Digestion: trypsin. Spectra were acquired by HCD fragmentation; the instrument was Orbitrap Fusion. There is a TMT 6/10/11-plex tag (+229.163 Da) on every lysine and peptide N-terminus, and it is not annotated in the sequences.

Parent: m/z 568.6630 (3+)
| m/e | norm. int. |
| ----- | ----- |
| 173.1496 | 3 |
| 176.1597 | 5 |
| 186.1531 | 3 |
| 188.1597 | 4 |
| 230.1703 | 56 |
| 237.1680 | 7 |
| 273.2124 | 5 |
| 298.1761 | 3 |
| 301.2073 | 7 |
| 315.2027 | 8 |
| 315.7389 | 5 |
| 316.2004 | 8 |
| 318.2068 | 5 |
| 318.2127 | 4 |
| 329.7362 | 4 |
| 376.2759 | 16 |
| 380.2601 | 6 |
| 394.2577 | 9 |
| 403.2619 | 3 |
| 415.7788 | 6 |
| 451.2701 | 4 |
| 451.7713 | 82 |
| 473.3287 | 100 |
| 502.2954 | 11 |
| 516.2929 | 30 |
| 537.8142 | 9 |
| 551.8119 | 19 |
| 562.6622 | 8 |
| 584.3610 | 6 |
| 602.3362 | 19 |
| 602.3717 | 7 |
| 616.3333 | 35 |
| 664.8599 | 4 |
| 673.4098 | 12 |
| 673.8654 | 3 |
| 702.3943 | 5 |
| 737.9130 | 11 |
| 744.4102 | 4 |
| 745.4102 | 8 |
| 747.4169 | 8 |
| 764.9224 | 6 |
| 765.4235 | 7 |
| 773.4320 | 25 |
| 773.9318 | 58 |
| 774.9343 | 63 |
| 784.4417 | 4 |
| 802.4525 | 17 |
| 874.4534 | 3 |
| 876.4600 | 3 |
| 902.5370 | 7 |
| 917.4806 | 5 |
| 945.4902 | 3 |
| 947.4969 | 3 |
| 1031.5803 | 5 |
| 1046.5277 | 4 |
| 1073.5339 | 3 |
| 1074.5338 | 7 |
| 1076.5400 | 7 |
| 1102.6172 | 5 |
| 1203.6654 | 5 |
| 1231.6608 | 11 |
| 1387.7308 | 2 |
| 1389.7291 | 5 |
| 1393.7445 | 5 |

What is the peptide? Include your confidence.
AKEDEAEPK, 0.99

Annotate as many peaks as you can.
- intact tag, 230.1703
- y2²⁺, 237.1680
- a1, 273.2124
- b1, 301.2073
- b2²⁺, 329.7362
- y1, 376.2759
- b3²⁺, 394.2577
- b4²⁺, 451.7713
- y2, 473.3287
- b5²⁺, 516.2929
- b6²⁺, 551.8119
- precursor-H2O³⁺, 562.6622
- y3-H2O, 584.3610
- internal KED, 602.3362
- y3, 602.3717
- b7²⁺, 616.3333
- b8²⁺, 664.8599
- y4, 673.4098
- y8²⁺, 702.3943
- y5-H2O, 784.4417
- y5, 802.4525
- b4, 902.5370
- y6, 917.4806
- b5, 1031.5803
- y7, 1046.5277
- b6, 1102.6172
- a7, 1203.6654
- b7, 1231.6608

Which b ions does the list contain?
b1, b2, b3, b4, b5, b6, b7 and b8.

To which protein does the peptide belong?
GM15464p (CG30122-RB, C7LAA5), residues 375 to 383.